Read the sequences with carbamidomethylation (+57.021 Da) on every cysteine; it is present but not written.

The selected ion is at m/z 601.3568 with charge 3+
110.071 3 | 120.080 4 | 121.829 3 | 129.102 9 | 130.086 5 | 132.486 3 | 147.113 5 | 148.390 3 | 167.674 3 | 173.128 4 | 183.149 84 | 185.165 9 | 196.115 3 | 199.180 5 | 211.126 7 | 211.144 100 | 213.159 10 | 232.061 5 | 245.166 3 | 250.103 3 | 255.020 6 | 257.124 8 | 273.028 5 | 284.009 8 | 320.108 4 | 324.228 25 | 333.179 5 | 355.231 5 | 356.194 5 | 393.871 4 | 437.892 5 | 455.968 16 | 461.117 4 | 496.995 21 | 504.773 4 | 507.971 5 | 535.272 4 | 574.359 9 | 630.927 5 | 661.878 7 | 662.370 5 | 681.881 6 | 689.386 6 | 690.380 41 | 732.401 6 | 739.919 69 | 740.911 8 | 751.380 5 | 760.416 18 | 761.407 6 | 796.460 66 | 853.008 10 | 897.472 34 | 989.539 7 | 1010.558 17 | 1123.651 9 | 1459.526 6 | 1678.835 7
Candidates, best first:
- PLIVGAQLIHADKLGEK - 0.99
PTMs: none | Theoretical neutral mass: 1801.0462 Da | Precursor error: +1.3 ppm | Explained intensity: 75% | Cleavages seen: 13 of 16 | Source protein: Heterochromatin protein 1-binding protein 3 (HP1BP3, Q5SSJ5) | Residues: 17-33 | Precursor neutral mass: 1801.049 Da | Order not shown by the fragments: A6-Q7, K13-L14, G15-E16
Annotated peaks: immonium H at 110.071; y1-H2O at 129.102; y1-NH3 at 130.086; y1 at 147.113; a2 at 183.149; int IV-CO at 185.165; b2 at 211.144; int IV at 213.159; int GAQ at 257.124; b3 at 324.228; y3 at 333.179; int QLI at 355.231; int VGAQ at 356.194; y5 at 574.359; y12(2+) at 661.878; y13-NH3(2+) at 681.881; y6 at 689.386; y13(2+) at 690.380; y14(2+) at 739.919; y7 at 760.416; y15(2+) at 796.460; y16(2+) at 853.008; y8 at 897.472; y9 at 1010.558; y10 at 1123.651

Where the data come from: The sample under study is from Homo sapiens. Precursor fragmentation: HCD.